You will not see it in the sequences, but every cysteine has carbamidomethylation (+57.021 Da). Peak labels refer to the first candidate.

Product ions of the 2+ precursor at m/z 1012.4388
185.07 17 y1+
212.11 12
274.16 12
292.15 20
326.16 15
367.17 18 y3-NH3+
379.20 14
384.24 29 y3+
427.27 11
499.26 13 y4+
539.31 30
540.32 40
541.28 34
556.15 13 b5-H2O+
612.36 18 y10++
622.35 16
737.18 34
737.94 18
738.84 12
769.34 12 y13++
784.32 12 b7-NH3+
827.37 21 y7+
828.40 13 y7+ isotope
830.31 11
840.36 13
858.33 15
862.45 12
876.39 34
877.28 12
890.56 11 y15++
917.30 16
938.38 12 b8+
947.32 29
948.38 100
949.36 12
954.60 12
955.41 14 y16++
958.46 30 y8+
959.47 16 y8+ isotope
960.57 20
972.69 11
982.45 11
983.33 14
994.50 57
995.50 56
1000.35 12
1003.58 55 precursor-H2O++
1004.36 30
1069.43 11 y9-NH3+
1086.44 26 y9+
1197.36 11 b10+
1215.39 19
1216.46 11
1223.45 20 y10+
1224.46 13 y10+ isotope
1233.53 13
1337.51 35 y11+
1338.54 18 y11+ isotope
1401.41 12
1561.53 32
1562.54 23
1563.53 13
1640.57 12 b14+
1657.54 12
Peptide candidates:
- DENQSINHQMAQEDAQR(+10)	99%
Modified residues: a heavy SILAC label on R17
Elemental formula: C72[13C]6H124N24[15N]4O33S
Monoisotopic mass: 2022.8689 Da
Bond coverage: 11 of 16
From protein: Annexin A7 (ANXA7, P20073)
Protein positions: 332-348
Measured neutral mass: 2022.863 Da

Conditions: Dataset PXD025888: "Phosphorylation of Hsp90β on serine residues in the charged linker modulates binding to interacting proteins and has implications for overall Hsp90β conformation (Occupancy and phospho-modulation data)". The material is from Homo sapiens. Spectra were acquired on Orbitrap Fusion. Fragment masses are of low resolution, good to about 0.5 m/z.